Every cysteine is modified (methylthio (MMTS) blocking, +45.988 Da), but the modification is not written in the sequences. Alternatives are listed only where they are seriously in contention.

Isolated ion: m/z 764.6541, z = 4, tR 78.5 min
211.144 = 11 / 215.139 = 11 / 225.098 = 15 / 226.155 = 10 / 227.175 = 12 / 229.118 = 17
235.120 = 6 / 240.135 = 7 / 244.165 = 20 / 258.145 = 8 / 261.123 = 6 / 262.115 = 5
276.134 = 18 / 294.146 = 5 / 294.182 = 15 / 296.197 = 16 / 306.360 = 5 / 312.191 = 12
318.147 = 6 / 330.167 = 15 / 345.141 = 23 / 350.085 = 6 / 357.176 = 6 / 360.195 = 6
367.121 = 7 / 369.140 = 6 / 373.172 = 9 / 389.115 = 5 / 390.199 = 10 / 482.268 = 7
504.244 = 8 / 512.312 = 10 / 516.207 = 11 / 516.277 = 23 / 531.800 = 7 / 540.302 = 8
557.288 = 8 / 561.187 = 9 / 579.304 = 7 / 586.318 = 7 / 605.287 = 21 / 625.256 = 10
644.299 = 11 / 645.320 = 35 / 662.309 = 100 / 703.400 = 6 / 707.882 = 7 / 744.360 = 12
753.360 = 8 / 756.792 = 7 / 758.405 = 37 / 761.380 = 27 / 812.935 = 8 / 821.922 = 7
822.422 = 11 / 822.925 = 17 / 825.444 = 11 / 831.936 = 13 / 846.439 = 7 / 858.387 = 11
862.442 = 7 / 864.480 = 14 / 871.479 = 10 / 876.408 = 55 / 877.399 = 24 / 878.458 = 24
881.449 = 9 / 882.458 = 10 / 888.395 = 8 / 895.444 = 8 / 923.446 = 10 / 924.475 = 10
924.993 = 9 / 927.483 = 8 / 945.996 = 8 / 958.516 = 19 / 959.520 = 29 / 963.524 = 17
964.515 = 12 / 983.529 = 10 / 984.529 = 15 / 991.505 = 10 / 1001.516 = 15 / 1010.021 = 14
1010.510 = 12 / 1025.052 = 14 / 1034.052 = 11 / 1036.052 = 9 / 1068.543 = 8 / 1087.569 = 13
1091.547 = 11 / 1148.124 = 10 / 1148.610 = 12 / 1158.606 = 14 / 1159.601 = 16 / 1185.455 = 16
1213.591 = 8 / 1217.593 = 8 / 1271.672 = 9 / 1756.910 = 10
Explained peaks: 390.199 is y3+, 504.244 is y4+, 605.287 is y5+, 662.309 is y6+, 761.380 is y7+, 876.408 is y8+, 821.922 is b15++, 878.458 is b16++, 983.529 is b18++, 1034.052 is b19++, 1148.124 is b21++, 927.483 is b26+++, 258.145 is y2-H2O+, 373.172 is y3-NH3+, 294.146 is y5-H2O++, 644.299 is y6-H2O+, 744.360 is y7-NH3+, 858.387 is y8-H2O+, 296.197 is b3-H2O+, 812.935 is b15-H2O++, 1025.052 is b19-H2O++, 294.182 is internal PIT-H2O, 312.191 is internal PIT, 330.167 is internal TID, 540.302 is internal PITID, 625.256 is internal PHQCL, 822.422 is b15++ isotope, 822.925 is b15++ 2nd isotope
Putative peptide: LSLYTALAGIKPHQCLPITIDVGTNNEK (confidence 90%)
Mods: only the fixed ones
Calculated mass: 3054.5882 Da
Mass error: -0.3 ppm
Explained intensity: 36%
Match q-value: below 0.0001
Protein: Malic enzyme (LOC103519081, A0A3Q0JD10)
Residues: 171-198
Measured neutral mass: 3054.587 Da
Looks chimeric with: IIGIDLGTTNSCVSIIEGSQPK, 3+, precursor 764.39. Ions: 227.175 is b2+, 244.165 is y2+, 516.277 is y5+, 645.320 is y6+, 758.405 is y7+, 958.516 is y9+

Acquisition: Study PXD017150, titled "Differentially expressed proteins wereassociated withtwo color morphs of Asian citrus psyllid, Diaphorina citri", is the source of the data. Source species: Diaphorina citri. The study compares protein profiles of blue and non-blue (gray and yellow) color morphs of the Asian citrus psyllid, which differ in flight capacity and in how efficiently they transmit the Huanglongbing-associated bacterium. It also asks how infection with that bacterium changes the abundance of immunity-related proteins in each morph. The protein sample was treated with trypsin for digestion. The instrument was Q Exactive.